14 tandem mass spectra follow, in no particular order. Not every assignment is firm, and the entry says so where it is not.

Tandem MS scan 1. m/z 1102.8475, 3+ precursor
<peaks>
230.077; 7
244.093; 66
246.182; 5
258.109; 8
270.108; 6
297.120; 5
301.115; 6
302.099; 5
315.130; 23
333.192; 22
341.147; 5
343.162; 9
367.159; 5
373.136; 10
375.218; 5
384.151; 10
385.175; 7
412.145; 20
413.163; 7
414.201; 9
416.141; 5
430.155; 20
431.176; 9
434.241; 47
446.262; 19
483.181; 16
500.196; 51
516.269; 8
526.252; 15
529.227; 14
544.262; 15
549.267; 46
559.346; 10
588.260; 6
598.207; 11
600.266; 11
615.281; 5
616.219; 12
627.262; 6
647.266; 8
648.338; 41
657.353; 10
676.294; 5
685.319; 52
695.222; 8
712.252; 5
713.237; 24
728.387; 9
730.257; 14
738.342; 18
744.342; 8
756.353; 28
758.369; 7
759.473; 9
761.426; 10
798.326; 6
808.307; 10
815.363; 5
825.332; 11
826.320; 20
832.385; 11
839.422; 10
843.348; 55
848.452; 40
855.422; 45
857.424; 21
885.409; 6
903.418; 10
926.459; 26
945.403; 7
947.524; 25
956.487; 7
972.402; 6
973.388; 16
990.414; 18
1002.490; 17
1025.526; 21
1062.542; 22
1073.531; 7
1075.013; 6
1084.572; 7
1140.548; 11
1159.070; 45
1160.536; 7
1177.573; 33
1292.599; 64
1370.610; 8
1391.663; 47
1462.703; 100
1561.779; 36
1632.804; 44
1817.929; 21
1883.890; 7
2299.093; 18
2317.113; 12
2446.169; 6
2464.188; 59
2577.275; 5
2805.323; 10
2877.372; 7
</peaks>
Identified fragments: DN internal (230.077), b(3) (244.093), AAD internal (258.109), b(4)-H2O (297.120), ADN internal (301.115), DAD internal (302.099), b(4) (315.130), y(2) (333.192), DNL internal (343.162), ADAD internal (373.136), b(5)-H2O (412.145), ADNL internal (414.201), DADN internal (416.141), b(5) (430.155), y(3) (434.241), b(6)-H2O (483.181), PASED internal (500.196), y(4) (549.267), b(7)-H2O (598.207), b(7) (616.219), y(5) (648.338), b(8)-H2O (712.252), b(8)-NH3 (713.237), b(8) (730.257), y(6) (761.426), b(9)-H2O (825.332), b(9)-NH3 (826.320), b(9) (843.348), y(7) (848.452), y(8) (947.524), b(10)-H2O (972.402), b(10)-NH3 (973.388), b(10) (990.414), y(9) (1062.542), y(20)^2+ (1075.013), y(22)^2+ (1159.070), y(10)-NH3 (1160.536), y(10) (1177.573), y(11) (1292.599), y(12) (1391.663), y(13) (1462.703), y(14) (1561.779), y(15) (1632.804), y(17) (1817.929), y(22)-H2O (2299.093), y(22) (2317.113), y(23)-H2O (2446.169), y(23) (2464.188), y(24) (2577.275), y(27) (2877.372)
Call: N(+0.98)GAADADNLFPASEDGKAVAVDDDVSIVDTWK
Confidence in the match: 0.98
Monoisotopic mass: 3305.5212 Da
Intensity explained: 68%
Residues the ladder does not order: N1-A3, A6-D7, P11-A12, S13-D15, G16-K17, W31-K32

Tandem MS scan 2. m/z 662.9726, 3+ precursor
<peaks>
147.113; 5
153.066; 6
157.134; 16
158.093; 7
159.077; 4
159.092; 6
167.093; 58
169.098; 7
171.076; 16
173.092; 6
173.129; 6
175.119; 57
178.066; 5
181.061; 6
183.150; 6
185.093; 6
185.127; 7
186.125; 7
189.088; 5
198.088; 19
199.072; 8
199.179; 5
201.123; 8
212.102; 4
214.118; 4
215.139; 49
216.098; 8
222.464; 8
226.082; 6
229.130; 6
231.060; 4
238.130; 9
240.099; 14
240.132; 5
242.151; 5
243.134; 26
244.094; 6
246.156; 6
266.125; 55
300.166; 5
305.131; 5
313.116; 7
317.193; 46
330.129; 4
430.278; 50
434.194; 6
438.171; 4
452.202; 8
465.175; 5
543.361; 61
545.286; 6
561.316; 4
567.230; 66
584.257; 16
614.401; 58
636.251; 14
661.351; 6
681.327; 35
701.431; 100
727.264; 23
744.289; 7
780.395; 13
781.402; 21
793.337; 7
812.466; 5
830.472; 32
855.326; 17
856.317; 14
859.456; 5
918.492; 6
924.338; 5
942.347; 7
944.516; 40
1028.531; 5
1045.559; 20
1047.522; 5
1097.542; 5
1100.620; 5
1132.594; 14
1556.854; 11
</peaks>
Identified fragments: AL-CO internal (157.134), y(1)-NH3 (158.093), SA internal (159.077), immonium W (159.092), a(1) (167.093), ST-H2O internal (171.076), y(1) (175.119), AL internal (185.127), ST internal (189.088), QS-H2O internal (198.088), QS internal (216.098), NE-H2O internal (226.082), y(2)-NH3 (229.130), a(2) (238.130), NE internal (244.094), y(2) (246.156), b(2) (266.125), y(3)-NH3 (300.166), y(3) (317.193), y(4) (430.278), b(3)-H2O (434.194), b(3) (452.202), y(5) (543.361), b(4) (567.230), y(6) (614.401), y(7) (701.431), b(5) (727.264), y(8)-H2O (812.466), y(8) (830.472), b(6) (855.326), b(7)-H2O (924.338), b(7) (942.347), y(9) (944.516), y(10)-NH3 (1028.531), y(10) (1045.559), y(11) (1132.594)
Call: (+57.02)-HAWDC(+57.02)QSTNESALIAAR
Confidence in the match: 0.40
Lower-ranked matches: H(+57.02)AWDC(+57.02)QSTNESALIAAR, 0.35; anything else, 0.25

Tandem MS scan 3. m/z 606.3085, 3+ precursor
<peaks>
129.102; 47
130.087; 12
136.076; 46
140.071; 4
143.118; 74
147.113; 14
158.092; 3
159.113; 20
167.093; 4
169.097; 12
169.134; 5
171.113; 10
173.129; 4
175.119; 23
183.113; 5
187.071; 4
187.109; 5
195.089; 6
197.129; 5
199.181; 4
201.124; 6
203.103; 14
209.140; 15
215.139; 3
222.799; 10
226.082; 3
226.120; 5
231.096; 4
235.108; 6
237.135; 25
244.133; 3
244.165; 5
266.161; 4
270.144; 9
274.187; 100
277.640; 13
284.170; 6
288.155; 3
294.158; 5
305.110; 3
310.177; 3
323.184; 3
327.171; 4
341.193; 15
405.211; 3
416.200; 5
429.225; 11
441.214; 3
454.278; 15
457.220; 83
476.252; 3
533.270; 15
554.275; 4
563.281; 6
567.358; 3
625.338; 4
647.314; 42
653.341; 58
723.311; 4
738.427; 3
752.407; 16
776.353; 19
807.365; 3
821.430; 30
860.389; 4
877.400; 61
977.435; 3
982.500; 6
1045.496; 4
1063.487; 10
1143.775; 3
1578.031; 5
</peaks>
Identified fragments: immonium Y (136.076), y(1)-NH3 (158.092), VS-CO internal (159.113), VS-H2O internal (169.097), PV-CO internal (169.134), VT-CO internal (173.129), y(1) (175.119), VT-H2O internal (183.113), VS internal (187.109), PV internal (197.129), VT internal (201.124), TE-CO internal (203.103), a(2) (209.140), TE internal (231.096), b(2) (237.135), a(3) (266.161), SVT-H2O internal (270.144), y(2) (274.187), b(5)^2+ (277.640), SVT internal (288.155), b(3) (294.158), b(6)^2+ (327.171), a(4) (429.225), b(4) (457.220), y(4) (476.252), y(5) (533.270), b(5) (554.275), y(6) (647.314), b(6) (653.341), b(7) (752.407), y(7) (776.353), b(8)-H2O (821.430), y(8)-NH3 (860.389), y(8) (877.400), y(10)-H2O (1045.496), y(10) (1063.487)
Call: HVGYPVVSVTENGSDVR via the M+2 peak
Confidence in the match: 0.99
Monoisotopic mass: 1813.8959 Da
Intensity explained: 69%
Residues the ladder does not order: H1-V2, S8-V9, S14-D15

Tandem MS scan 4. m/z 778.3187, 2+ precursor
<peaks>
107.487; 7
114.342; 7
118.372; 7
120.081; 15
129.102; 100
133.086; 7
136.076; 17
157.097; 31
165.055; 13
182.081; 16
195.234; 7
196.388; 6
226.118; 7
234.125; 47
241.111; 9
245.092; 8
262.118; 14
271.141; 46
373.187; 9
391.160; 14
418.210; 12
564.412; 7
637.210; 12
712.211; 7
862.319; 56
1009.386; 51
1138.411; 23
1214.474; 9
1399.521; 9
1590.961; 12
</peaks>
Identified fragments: immonium F (120.081), a(2) (129.102), immonium Y (136.076), b(2) (157.097), y(1) (182.081), PQ internal (226.118), NF-CO internal (234.125), NF internal (262.118), b(3) (271.141), FPQ internal (373.187), NFE internal (391.160), b(4) (418.210), y(6) (637.210), y(8) (862.319), y(9) (1009.386)
Call: GVNFEFPQSGSSDY and a sodium ion in place of a proton (+21.982 Da), position not fixed by the fragments
Confidence in the match: 0.90
Protein's organism: Verticillium dahliae

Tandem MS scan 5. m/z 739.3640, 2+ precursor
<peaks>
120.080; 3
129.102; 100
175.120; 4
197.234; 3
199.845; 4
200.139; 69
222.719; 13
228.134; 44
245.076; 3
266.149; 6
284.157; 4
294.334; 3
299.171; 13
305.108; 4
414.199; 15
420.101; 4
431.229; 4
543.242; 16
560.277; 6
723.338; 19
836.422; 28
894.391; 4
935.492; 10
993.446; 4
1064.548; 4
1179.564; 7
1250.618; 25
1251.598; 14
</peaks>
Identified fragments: a(1) (129.102), y(1) (175.120), a(2) (200.139), b(2) (228.134), DE internal (245.076), b(3) (299.171), b(4) (414.199), y(5) (431.229), b(5) (543.242), y(6) (560.277), y(7) (723.338), y(8) (836.422), y(9) (935.492), y(10) (1064.548), y(11) (1179.564), y(12) (1250.618)
Call: (+57.02)-VAADEVLYEAGGAR
Confidence in the match: 0.70
Lower-ranked matches: anything else, 0.30

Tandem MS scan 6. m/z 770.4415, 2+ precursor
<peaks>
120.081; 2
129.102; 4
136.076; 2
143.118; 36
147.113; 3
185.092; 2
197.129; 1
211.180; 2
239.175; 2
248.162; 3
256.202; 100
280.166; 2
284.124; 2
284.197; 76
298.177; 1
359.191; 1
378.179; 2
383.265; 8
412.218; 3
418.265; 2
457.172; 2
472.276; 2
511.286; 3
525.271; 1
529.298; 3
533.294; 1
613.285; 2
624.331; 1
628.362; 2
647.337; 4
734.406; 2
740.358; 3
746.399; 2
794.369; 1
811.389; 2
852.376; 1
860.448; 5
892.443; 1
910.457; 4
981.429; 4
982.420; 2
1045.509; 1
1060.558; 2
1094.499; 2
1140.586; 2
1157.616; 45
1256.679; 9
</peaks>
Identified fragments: y(1)-H2O (129.102), a(1) (143.118), y(1) (147.113), PS internal (185.092), VP internal (197.129), y(2) (248.162), a(2) (256.202), PSI-H2O internal (280.166), b(2) (284.197), PSI internal (298.177), b(3) (383.265), PSIN internal (412.218), y(4) (418.265), PSINV internal (511.286), y(5) (533.294), y(6) (647.337), y(7) (746.399), y(8) (860.448), y(10) (1060.558), y(11)-NH3 (1140.586), y(11) (1157.616), y(12) (1256.679)
Call: (+57.02)-LLVPSINVNDAVTK
Confidence in the match: 0.70
Lower-ranked matches: anything else, 0.30

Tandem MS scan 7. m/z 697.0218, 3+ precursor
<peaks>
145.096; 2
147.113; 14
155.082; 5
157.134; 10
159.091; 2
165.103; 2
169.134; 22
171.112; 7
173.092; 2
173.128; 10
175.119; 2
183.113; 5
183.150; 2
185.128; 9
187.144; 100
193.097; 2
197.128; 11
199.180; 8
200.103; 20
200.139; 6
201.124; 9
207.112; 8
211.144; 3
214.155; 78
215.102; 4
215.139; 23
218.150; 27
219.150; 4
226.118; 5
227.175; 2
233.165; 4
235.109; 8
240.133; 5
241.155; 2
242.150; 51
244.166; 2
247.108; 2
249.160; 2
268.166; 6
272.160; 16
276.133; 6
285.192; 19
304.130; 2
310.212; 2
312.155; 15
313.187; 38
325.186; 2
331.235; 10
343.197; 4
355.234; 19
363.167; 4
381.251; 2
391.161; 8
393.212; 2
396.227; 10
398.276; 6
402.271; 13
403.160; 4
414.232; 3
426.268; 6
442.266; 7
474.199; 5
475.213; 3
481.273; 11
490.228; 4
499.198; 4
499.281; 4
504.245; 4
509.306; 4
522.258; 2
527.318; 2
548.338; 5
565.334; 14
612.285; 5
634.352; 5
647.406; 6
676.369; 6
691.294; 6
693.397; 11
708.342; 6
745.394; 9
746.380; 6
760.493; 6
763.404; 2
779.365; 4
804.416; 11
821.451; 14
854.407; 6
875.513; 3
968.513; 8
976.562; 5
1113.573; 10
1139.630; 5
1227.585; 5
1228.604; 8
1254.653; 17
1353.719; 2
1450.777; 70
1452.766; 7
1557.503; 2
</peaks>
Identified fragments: y(1) (147.113), y(2)-H2O (200.139), y(2)-NH3 (201.124), a(2) (214.155), y(2) (218.150), b(2) (242.150), y(3) (331.235), b(3) (355.234), SFQ internal (363.167), y(4) (402.271), b(4) (442.266), b(5)-H2O (481.273), y(5) (565.334), y(6)-NH3 (676.369), y(6) (693.397), b(7)-H2O (745.394), b(7) (763.404), y(7) (821.451), y(8) (968.513)
Call: (+57.02)-ALLSGYTVDGSFQQYAIAK
Confidence in the match: 0.75
Lower-ranked matches: anything else, 0.25

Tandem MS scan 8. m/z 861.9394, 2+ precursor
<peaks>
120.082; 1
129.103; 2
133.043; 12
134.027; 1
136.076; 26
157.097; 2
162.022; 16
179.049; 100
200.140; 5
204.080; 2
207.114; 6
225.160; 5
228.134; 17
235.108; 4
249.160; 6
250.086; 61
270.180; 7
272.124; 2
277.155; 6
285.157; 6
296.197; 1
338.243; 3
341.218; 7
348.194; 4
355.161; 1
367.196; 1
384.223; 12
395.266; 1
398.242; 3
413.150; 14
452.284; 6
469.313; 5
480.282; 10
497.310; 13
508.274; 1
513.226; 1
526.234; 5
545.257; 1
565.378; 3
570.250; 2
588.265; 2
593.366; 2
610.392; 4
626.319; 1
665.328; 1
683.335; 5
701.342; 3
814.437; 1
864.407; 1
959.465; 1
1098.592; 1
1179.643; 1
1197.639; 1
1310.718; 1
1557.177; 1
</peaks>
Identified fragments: a(2) (129.103), immonium C(cam) (133.043), immonium Y (136.076), b(2) (157.097), y(1) (179.049), IN-CO internal (200.140), YA-CO internal (207.114), IN internal (228.134), YA internal (235.108), LY-CO internal (249.160), y(2) (250.086), b(3) (270.180), DGV internal (272.124), LY internal (277.155), INI internal (341.218), LYA internal (348.194), b(4)-NH3 (367.196), b(4) (384.223), NIIG internal (398.242), y(3) (413.150), a(5) (469.313), b(5)-NH3 (480.282), b(5) (497.310), y(4) (526.234), b(6)-NH3 (593.366), b(6) (610.392), b(12) (1098.592), b(13)-H2O (1179.643), b(13) (1197.639), b(14) (1310.718)
Call: GVINIIGSATDGVLYAC(+57.02)
Confidence in the match: 0.99
Monoisotopic mass: 1721.8658 Da
Intensity explained: 83%
Protein's organism: Verticillium dahliae
Residues the ladder does not order: G1-V2, G7-G12

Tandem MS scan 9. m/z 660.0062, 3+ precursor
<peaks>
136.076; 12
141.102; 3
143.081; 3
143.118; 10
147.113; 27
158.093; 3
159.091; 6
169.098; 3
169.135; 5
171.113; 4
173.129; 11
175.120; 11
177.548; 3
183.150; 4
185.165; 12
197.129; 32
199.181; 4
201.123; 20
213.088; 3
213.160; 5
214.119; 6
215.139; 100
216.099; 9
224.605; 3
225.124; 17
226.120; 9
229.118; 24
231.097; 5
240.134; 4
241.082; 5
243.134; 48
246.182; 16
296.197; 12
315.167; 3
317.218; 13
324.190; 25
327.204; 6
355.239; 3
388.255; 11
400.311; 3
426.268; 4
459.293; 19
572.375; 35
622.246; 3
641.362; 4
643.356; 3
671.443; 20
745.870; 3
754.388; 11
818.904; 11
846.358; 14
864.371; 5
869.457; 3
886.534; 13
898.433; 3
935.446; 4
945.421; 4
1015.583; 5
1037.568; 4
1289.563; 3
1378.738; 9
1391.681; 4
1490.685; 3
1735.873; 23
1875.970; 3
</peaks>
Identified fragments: AA internal (143.081), AV-CO internal (143.118), y(1) (147.113), AV internal (171.113), LV-CO internal (185.165), VE-CO internal (201.123), LV internal (213.160), NV internal (214.119), a(2) (215.139), SQ internal (216.099), b(2)-H2O (225.124), VE internal (229.118), b(2) (243.134), y(2) (246.182), SQV internal (315.167), y(3) (317.218), b(3)-H2O (324.190), LAAA internal (327.204), y(4) (388.255), y(5) (459.293), y(6) (572.375), y(7) (671.443), y(15)-NH3^2+ (745.870), y(15)^2+ (754.388), y(16)^2+ (818.904), y(9) (886.534), y(10) (1037.568), b(12)-H2O (1289.563), y(14) (1378.738), y(17) (1735.873)
Call: ELVEEGANVESQVLAAAVK, carrying a sodium ion in place of a proton (+21.982 Da) at an undetermined site
Confidence in the match: 0.90
Protein's organism: Verticillium dahliae

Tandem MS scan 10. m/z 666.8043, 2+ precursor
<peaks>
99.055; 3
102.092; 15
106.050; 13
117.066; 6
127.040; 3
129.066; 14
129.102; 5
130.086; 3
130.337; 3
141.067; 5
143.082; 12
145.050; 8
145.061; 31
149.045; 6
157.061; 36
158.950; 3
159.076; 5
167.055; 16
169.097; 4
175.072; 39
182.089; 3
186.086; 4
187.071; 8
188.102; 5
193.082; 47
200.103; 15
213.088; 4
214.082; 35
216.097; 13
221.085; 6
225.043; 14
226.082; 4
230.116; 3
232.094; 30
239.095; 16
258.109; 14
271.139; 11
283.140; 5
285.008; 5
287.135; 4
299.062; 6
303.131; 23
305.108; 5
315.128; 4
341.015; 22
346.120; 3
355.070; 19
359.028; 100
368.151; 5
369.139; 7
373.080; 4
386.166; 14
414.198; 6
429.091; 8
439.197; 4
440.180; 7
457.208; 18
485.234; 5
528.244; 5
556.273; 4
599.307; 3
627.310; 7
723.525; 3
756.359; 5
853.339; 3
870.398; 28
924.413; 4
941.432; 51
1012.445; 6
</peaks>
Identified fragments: y(1) (106.050), a(2) (159.076), y(2)-H2O (175.072), b(2) (187.071), y(2) (193.082), AAG internal (200.103), AGS internal (216.097), a(3) (230.116), y(3)-H2O (232.094), b(3) (258.109), AAQ internal (271.139), AAGS internal (287.135), y(4)-H2O (303.131), ENA internal (315.128), N(+0.98)AAQ internal (386.166), AVEN internal (414.198), b(5)-H2O (439.197), b(5)-NH3 (440.180), b(5) (457.208), b(6) (528.244), b(7) (627.310), b(8) (756.359), b(9) (870.398), b(10)-NH3 (924.413), b(10) (941.432)
Call: AN(+0.98)AAQAVENAAAGSS
Confidence in the match: 0.90
Monoisotopic mass: 1331.5953 Da
Intensity explained: 44%
Protein's organism: Verticillium dahliae
Residues the ladder does not order: A1-N2, A4-Q5, A11-G13

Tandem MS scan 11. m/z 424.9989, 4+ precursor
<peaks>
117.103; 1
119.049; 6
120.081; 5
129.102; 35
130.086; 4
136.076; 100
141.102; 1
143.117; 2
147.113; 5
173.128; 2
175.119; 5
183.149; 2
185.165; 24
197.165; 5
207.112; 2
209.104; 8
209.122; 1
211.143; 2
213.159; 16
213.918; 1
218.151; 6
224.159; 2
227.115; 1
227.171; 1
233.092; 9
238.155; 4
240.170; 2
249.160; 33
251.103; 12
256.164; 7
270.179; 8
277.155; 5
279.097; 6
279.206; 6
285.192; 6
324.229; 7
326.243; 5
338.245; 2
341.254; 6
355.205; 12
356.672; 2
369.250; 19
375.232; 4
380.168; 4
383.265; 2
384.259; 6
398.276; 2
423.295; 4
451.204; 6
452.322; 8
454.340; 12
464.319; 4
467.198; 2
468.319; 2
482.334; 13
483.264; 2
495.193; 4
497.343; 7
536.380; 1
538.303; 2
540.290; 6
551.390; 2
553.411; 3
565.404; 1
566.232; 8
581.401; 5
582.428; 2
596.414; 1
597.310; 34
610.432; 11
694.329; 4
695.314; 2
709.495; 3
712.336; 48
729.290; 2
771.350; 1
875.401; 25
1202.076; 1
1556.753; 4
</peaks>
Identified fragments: a(1) (129.102), y(1)-NH3 (130.086), immonium Y (136.076), y(1) (147.113), VL-CO internal (185.165), HA internal (209.104), VL internal (213.159), y(2) (218.151), b(4)-H2O^2+ (240.170), LY-CO internal (249.160), YD-CO internal (251.103), LY internal (277.155), YD internal (279.097), b(2) (285.192), VLL internal (326.243), KVL internal (341.254), y(3) (355.205), y(7)^2+ (356.672), GGQH internal (380.168), b(3) (384.259), KVLL internal (454.340), y(4) (483.264), b(4) (497.343), y(5) (540.290), y(6) (597.310), b(5) (610.432), y(7)-H2O (694.329), y(7)-NH3 (695.314), b(6) (709.495), y(7) (712.336), y(8) (875.401)
Call: (+57.02)-VKVLLVLYDGGQHAK
Confidence in the match: 0.65
Lower-ranked matches: VK(+57.02)VLLVLYDGGQHAK, 0.10; anything else, 0.25

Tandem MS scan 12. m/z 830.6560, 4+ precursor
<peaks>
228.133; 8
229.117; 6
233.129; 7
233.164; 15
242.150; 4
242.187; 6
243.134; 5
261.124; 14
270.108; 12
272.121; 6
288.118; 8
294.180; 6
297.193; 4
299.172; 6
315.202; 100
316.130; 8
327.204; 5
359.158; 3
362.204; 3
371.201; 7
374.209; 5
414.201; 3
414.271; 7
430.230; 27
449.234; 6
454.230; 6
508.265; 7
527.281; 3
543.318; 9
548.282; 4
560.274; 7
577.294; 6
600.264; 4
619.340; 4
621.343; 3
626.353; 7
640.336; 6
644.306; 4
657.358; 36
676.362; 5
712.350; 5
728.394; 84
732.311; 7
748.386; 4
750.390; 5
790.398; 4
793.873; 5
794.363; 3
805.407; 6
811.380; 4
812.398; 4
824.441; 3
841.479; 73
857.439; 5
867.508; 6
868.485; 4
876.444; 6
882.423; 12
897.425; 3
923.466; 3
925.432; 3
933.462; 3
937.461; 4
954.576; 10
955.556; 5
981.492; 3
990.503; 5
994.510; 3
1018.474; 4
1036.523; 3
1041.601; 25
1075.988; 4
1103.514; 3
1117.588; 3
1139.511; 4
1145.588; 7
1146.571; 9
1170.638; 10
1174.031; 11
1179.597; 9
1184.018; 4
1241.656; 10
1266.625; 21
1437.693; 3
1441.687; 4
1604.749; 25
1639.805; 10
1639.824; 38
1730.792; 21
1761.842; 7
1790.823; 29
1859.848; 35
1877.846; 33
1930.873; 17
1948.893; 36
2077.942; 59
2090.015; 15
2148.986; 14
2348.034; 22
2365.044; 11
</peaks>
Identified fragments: NL internal (228.133), LD internal (229.117), b(2) (242.187), SAE-H2O internal (270.108), SAE internal (288.118), y(3)-H2O (297.193), LAN internal (299.172), y(3) (315.202), SAEA internal (359.158), ANLD internal (414.201), y(4) (430.230), y(5) (543.318), y(12)^2+ (621.343), b(7)-NH3 (626.353), y(6)-NH3 (640.336), y(6) (657.358), b(14)-H2O^2+ (712.350), y(7) (728.394), b(15)-H2O^2+ (793.873), b(15)-NH3^2+ (794.363), y(8)-NH3 (824.441), y(8) (841.479), y(9) (954.576), y(18)-NH3^2+ (981.492), y(10) (1041.601), b(21)^2+ (1139.511), y(11) (1170.638), b(22)-H2O^2+ (1174.031), y(12) (1241.656), b(14) (1441.687), b(15) (1604.749), b(16) (1790.823), b(17)-H2O (1859.848), b(17) (1877.846), b(18)-H2O (1930.873), b(18) (1948.893), b(19) (2077.942), b(20) (2148.986), b(22)-NH3 (2348.034), b(22) (2365.044)
Call: IKGISGSC(+57.02)QQHGSTYWSAEAESLLANLDPAK via the M+1 peak
Confidence in the match: 0.99
Monoisotopic mass: 3317.5987 Da
Intensity explained: 66%
Residues the ladder does not order: I1-K2, G3-T14, P29-K31

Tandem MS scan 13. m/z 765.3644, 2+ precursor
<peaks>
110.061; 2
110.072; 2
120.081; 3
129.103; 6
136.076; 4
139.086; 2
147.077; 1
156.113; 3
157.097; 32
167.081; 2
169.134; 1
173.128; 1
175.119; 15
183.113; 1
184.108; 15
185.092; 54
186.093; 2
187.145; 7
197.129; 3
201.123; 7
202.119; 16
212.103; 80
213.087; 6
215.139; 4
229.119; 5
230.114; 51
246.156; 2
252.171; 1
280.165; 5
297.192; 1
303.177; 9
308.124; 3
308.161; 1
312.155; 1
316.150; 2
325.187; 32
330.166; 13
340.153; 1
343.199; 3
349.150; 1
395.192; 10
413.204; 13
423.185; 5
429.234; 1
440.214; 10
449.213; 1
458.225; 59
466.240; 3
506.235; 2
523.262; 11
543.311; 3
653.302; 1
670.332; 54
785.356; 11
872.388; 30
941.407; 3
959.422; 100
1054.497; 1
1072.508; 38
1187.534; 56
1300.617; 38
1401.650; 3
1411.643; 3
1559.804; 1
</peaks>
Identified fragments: immonium F (120.081), immonium Y (136.076), IS-CO internal (173.128), y(1) (175.119), IS-H2O internal (183.113), TL-CO internal (187.145), TL-H2O internal (197.129), IS internal (201.123), a(2) (202.119), b(2)-H2O (212.103), TL internal (215.139), LD internal (229.119), b(2) (230.114), y(2) (246.156), y(3) (303.177), TLD-H2O internal (312.155), DIS internal (316.150), b(3)-H2O (325.187), TLD internal (330.166), b(3) (343.199), GYGA internal (349.150), LDIS internal (429.234), b(4)-H2O (440.214), y(4)-NH3 (449.213), b(4) (458.225), y(4) (466.240), y(5)-NH3 (506.235), y(5) (523.262), y(6)-NH3 (653.302), y(6) (670.332), y(7) (785.356), y(8) (872.388), y(9)-H2O (941.407), y(9) (959.422), y(10)-H2O (1054.497), y(10) (1072.508), y(11) (1187.534), y(12) (1300.617), y(13) (1401.650)
Call: (+57.02)-ATLDISSDFGYGAR
Confidence in the match: 0.85
Lower-ranked matches: anything else, 0.15
Monoisotopic mass: 1528.7158 Da
Intensity explained: 80%
Residues the ladder does not order: none

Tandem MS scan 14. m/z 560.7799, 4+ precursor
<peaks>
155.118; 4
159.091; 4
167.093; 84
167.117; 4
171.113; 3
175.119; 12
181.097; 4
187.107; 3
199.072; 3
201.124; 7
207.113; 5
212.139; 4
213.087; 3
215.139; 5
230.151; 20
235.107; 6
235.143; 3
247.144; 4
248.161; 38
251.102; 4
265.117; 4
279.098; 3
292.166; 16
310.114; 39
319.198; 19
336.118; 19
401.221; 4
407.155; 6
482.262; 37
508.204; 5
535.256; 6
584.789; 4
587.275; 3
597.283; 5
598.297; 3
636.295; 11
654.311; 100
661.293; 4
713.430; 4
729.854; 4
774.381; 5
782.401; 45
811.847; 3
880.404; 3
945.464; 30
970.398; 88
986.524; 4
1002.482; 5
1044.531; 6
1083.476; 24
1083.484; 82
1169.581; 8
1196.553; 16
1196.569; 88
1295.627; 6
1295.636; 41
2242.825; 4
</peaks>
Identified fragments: a(1) (167.093), YA-CO internal (207.113), y(2)-H2O (230.151), YA internal (235.107), y(2) (248.161), DY-CO internal (251.102), DY internal (279.098), YK internal (292.166), b(2) (310.114), y(3) (319.198), GDY internal (336.118), GDYA internal (407.155), y(4) (482.262), y(5) (597.283), y(6)-H2O (636.295), y(6) (654.311), b(11)^2+ (729.854), y(7) (782.401), y(8) (945.464), b(7) (970.398), y(9) (1044.531), b(8) (1083.484), b(9) (1196.569), b(10) (1295.636)
Call: (+57.02)-HDYRPEDLIVYKGDYATK
Confidence in the match: 0.65
Lower-ranked matches: H(+57.02)DYRPEDLIVYKGDYATK, 0.10; anything else, 0.25

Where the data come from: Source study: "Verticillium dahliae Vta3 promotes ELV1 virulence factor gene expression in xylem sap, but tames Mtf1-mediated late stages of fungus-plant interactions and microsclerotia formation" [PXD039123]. Sample species: Verticillium dahliae JR2. Mycelium grown 5 days in potato dextrose medium; protein extraction, GFP-Trap agarose pull-down, chloroform-methanol extraction, trypsin digest with RapiGest, StageTip cleanup; nanoLC-MS/MS on Q Exactive HF (HCD), MaxQuant/Perseus label-free analysis. Digestion was done with trypsin. Analysis was carried out on Q Exactive HF. The peak lists were processed by MaxQuant, which moves fragments of known charge to their 1+ m/z.